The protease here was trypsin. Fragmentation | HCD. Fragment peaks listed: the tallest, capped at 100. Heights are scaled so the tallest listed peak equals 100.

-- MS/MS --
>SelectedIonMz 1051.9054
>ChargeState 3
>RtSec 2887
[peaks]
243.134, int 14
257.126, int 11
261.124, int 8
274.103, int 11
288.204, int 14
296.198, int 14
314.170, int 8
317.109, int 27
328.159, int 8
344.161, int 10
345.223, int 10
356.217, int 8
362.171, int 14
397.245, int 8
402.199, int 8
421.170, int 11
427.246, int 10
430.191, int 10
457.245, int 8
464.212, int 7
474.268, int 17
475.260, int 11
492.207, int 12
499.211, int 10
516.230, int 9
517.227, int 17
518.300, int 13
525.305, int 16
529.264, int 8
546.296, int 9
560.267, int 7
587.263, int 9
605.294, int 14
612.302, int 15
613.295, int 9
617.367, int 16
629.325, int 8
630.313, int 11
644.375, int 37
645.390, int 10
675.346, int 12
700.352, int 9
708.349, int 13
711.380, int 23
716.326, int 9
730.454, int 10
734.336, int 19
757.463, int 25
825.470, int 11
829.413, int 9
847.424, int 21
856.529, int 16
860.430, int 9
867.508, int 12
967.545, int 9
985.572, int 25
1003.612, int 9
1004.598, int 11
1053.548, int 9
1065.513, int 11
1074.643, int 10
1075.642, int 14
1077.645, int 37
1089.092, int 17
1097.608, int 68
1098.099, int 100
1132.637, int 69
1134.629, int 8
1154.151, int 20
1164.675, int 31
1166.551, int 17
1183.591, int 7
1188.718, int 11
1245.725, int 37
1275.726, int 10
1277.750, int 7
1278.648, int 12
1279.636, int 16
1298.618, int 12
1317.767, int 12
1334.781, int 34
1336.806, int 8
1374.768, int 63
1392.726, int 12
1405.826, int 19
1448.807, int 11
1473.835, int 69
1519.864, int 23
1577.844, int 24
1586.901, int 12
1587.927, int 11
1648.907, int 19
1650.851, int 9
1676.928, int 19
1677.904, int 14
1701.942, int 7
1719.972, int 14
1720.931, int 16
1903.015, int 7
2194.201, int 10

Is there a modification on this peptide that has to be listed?
Nope.

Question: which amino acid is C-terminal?
That is arginine (R).

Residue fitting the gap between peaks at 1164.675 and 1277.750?
Delta = 113.075; match: leucine or isoleucine (L/I) (residue mass 113.084).

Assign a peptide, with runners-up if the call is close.
1. AFSDALELIPYTLAENAGLSPLHIVTELR (high)

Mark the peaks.
- 274.103: internal-SDA
- 288.204: y2
- 314.170: internal-ALE
- 344.161: internal-PYT-H2O
- 356.217: internal-LEL
- 362.171: internal-PYT
- 421.170: b4
- 475.260: internal-IPYT
- 492.207: b5
- 518.300: y4
- 546.296: internal-PYTLA
- 605.294: b6
- 617.367: y5
- 716.326: b7-H2O
- 730.454: y6
- 734.336: b7
- 829.413: b8-H2O
- 847.424: b8
- 867.508: y7
- 967.545: y18²⁺
- 1077.645: y9
- 1089.092: y20-NH3²⁺
- 1097.608: y20²⁺
- 1154.151: y21²⁺
- 1164.675: y10
- 1277.750: y11
- 1317.767: y12-NH3
- 1334.781: y12
- 1405.826: y13
- 1519.864: y14
- 1648.907: y15
- 1701.942: y16-H2O
- 1719.972: y16
- 2194.201: y20